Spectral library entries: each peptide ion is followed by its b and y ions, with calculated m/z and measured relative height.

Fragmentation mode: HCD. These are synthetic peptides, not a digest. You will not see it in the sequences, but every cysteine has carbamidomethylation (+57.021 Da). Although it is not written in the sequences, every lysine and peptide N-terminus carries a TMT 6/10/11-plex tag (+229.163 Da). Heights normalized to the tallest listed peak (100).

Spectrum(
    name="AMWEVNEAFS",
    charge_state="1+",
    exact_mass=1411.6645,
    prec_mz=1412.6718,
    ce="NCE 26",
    data={
    301.207: (6, "b1"),
    432.248: (16, "b2"),
    618.327: (22, "b3"),
    747.370: (70, "b4"),
    846.438: (68, "b5"),
    960.481: (38, "b6"),
    1089.524: (92, "b7"),
    1160.561: (100, "b8"),
    1307.629: (72, "b9")
}
)

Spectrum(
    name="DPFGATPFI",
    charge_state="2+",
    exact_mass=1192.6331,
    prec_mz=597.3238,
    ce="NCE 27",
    data={
    132.102: (3, "y1"),
    279.170: (10, "y2"),
    345.197: (5, "b1"),
    376.223: (76, "y3"),
    477.271: (7, "y4"),
    589.318: (5, "b3"),
    646.340: (5, "b4"),
    717.377: (24, "b5"),
    818.425: (100, "b6"),
    1062.546: (7, "b8")
}
)

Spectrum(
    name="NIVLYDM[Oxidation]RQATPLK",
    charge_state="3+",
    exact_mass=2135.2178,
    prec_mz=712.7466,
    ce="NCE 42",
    data={
    293.710: (7, "y3²⁺"),
    344.213: (100, "b1"),
    376.276: (85, "y1"),
    457.297: (84, "b2"),
    489.360: (14, "y2"),
    521.832: (12, "y7²⁺"),
    556.366: (83, "b3"),
    586.413: (87, "y3"),
    595.350: (3, "y8²⁺"),
    669.450: (48, "b4"),
    687.460: (17, "y4"),
    758.497: (10, "y5"),
    832.513: (10, "b5"),
    886.556: (7, "y6"),
    947.540: (24, "b6")
}
)

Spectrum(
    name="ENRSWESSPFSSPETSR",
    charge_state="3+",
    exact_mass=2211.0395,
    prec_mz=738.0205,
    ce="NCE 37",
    data={
    175.119: (73, "y1"),
    262.151: (22, "y2"),
    295.151: (5, "y5²⁺"),
    315.182: (24, "b3²⁺"),
    358.698: (9, "b4²⁺"),
    359.213: (32, "b1"),
    363.199: (43, "y3"),
    382.183: (3, "y7²⁺"),
    451.738: (7, "b5²⁺"),
    473.256: (16, "b2"),
    492.241: (8, "y4"),
    516.259: (31, "b6²⁺"),
    559.775: (16, "b7²⁺"),
    589.294: (100, "y5"),
    603.291: (39, "b8²⁺"),
    629.357: (6, "b3"),
    651.817: (12, "b9²⁺"),
    676.326: (22, "y6"),
    725.352: (16, "b10²⁺"),
    763.358: (49, "y7"),
    768.868: (10, "b11²⁺"),
    812.384: (4, "b12²⁺"),
    902.468: (6, "b5"),
    910.427: (31, "y8"),
    927.424: (3, "y16²⁺"),
    1007.479: (45, "y9"),
    1019.471: (5, "b16²⁺"),
    1031.511: (10, "b6"),
    1094.511: (14, "y10"),
    1118.543: (6, "b7"),
    1181.543: (14, "y11"),
    1205.575: (10, "b8"),
    1310.586: (7, "y12"),
    1449.696: (5, "b10"),
    1496.665: (4, "y13"),
    1583.697: (3, "y14")
}
)

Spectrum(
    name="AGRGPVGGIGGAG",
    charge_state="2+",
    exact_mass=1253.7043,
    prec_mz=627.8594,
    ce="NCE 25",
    data={
    147.076: (9, "y2"),
    204.098: (4, "y3"),
    261.119: (18, "y4"),
    301.207: (18, "b1"),
    358.229: (3, "b2"),
    374.203: (4, "y5"),
    384.240: (21, "b6²⁺"),
    412.751: (8, "b7²⁺"),
    431.225: (2, "y6"),
    441.261: (8, "b8²⁺"),
    488.246: (11, "y7"),
    497.803: (51, "b9²⁺"),
    514.330: (13, "b3"),
    526.314: (40, "b10²⁺"),
    554.825: (50, "b11²⁺"),
    571.351: (7, "b4"),
    590.343: (100, "b12²⁺"),
    684.367: (4, "y9"),
    741.389: (5, "y10"),
    767.473: (5, "b6"),
    954.512: (7, "y12"),
    994.600: (5, "b9"),
    1051.621: (2, "b10")
}
)

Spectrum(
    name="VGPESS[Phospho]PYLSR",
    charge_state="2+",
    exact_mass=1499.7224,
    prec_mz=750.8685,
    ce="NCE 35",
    data={
    175.119: (34, "y1"),
    262.151: (18, "y2"),
    329.239: (55, "b1"),
    375.235: (10, "y3"),
    386.260: (30, "b2"),
    483.313: (2, "b3"),
    612.355: (33, "b4"),
    635.351: (100, "y5"),
    699.387: (9, "b5"),
    1126.502: (2, "b8")
}
)

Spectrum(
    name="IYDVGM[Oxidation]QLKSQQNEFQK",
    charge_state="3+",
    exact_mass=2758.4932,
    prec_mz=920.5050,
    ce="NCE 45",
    data={
    343.254: (47, "b1"),
    376.276: (33, "y1"),
    504.334: (18, "y2"),
    506.318: (16, "b2"),
    621.345: (100, "b3"),
    651.403: (19, "y3"),
    720.413: (17, "b4"),
    777.434: (22, "b5"),
    780.445: (10, "y4"),
    894.488: (10, "y5"),
    1022.547: (6, "y6"),
    1150.605: (4, "y7"),
    1237.637: (6, "y8")
}
)

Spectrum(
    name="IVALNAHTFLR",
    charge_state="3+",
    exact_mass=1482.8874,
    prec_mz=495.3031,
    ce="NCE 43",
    data={
    175.119: (33, "y1"),
    288.203: (7, "y2"),
    337.193: (6, "y5²⁺"),
    343.254: (49, "b1"),
    372.711: (1, "y6²⁺"),
    435.271: (15, "y3"),
    442.323: (67, "b2"),
    474.795: (1, "b7²⁺"),
    513.360: (100, "b3"),
    536.319: (47, "y4"),
    626.444: (34, "b4"),
    673.378: (16, "y5"),
    740.487: (23, "b5"),
    744.415: (7, "y6"),
    811.524: (7, "b6"),
    858.458: (6, "y7"),
    971.542: (1, "y8"),
    1042.579: (2, "y9")
}
)

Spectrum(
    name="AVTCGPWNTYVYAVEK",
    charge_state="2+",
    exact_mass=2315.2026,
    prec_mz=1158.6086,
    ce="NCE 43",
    data={
    301.207: (100, "b1"),
    376.276: (46, "y1"),
    400.276: (69, "b2"),
    501.323: (32, "b3"),
    505.318: (36, "y2"),
    604.387: (18, "y3"),
    661.354: (32, "b4"),
    675.424: (20, "y4"),
    718.376: (43, "b5"),
    815.428: (5, "b6"),
    838.487: (21, "y5"),
    937.556: (8, "y6"),
    1001.508: (11, "b7"),
    1100.619: (2, "y7"),
    1115.551: (11, "b8"),
    1216.598: (9, "b9"),
    1379.661: (4, "b10"),
    1478.730: (3, "b11")
}
)